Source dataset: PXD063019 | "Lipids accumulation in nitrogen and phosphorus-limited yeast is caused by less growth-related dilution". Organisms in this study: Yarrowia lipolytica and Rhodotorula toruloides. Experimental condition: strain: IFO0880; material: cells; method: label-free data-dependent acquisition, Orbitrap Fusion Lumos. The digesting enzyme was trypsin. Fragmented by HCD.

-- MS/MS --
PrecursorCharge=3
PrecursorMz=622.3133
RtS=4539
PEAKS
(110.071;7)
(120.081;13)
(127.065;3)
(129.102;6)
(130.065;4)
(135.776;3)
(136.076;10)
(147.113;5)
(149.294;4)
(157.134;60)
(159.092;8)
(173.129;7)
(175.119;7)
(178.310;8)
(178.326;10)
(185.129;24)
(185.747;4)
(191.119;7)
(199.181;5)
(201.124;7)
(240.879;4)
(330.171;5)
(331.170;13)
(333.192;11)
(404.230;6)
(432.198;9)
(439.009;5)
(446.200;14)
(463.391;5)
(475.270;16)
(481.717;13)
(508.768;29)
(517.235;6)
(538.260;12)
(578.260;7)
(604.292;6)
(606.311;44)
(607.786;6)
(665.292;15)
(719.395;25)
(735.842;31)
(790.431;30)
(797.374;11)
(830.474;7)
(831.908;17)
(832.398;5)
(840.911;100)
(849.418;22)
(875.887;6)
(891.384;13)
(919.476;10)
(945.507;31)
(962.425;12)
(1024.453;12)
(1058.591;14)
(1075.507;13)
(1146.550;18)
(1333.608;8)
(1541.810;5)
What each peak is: y1 +K 147.113, y2 +W 333.192, y3 +A 404.230, y4 +A 475.270, y5 +M 606.311, y6 +I 719.395, y7 +A 790.431, y8 +E 919.476, y9^2 +P 508.768, y12 +DDS 1333.608, y13^2 +H 735.842, y15^2 +PL 840.911, b2 +AL 185.129, b8 849.418, b10 +PE 1075.507, b10^2 538.260, b11 +A 1146.550, y1-H2O 129.102, y15-H2O^2 831.908, y15-NH3^2 832.398, a2 157.134, int(PLHDD) 578.260, int(PLHDDS) 665.292, imm(H) 110.071, imm(W) 159.092
Rank 1: ALPLHDDSPEAIMAAWK
Confidence in the match: 99%
Molecular formula: C84H129N21O25S
Calculated mass: 1863.9189 Da
Error: -0.5 ppm
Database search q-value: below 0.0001
Protein: Uncharacterized protein (FGENESH: predicted gene_7.472, A0A0K3CLZ6)
Specificity: one end was not made by the enzyme